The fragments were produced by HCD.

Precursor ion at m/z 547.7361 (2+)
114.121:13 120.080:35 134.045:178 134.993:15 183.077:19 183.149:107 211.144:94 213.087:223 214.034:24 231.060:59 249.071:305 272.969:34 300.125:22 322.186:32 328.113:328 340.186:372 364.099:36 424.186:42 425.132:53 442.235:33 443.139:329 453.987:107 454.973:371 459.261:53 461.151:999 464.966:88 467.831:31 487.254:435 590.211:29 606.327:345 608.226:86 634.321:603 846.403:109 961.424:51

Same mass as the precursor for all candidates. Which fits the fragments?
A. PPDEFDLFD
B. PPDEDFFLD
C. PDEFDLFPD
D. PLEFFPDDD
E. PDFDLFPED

Answer: D
b and y ions matched to peaks: 2 for A, 2 for B, 3 for C, 10 for D and 3 for E.

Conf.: 99%
Annotation: 461.151 y4 | 634.321 b5 | 487.254 b4 | 340.186 b3 | 606.327 a5 | 443.139 y4-H2O | 328.113 int. PDD | 249.071 y2 | 213.087 int. PD | 134.045 y1 | 846.403 b7 | 183.149 a2 | 211.144 b2 | 231.060 y2-H2O | 459.261 a4 | 961.424 b8 | 424.186 int. EFF | 364.099 y3 | 120.080 Imm-F | 590.211 y5-H2O